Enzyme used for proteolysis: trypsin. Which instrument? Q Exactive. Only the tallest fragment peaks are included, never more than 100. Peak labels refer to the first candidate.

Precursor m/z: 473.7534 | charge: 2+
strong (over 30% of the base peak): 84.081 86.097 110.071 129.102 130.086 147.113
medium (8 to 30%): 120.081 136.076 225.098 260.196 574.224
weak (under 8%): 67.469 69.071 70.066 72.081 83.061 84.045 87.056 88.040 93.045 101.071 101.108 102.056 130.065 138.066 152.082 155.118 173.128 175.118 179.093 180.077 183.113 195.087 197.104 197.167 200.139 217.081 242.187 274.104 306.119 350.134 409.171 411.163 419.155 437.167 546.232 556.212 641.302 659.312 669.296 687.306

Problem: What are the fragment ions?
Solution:
imm(H)	110.071
imm(L/I)	86.097
imm(K-17)	84.081
y1-18	129.102
y1-17	130.086
y1	147.113
b2	225.098
imm(Y)	136.076
b5	574.224
y2	260.196
b5-18	556.212
b6	687.306
a5	546.232
b4	411.163
int. SEG	274.104
imm(E-18)	84.045
b6-18	669.296
y2-18	242.187
imm(K)	101.108
a2	197.104
a6	659.312
int. SEGY	437.167
int. EGY	350.134
imm(E)	102.056
int. SE	217.081

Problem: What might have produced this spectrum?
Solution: HSEGYILK
Match confidence: 98%

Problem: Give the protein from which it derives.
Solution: FeS assembly protein SufD (sufD, A0A0B6AN83), residues 310 to 317.

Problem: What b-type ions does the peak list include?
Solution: b2, b4, b5 and b6.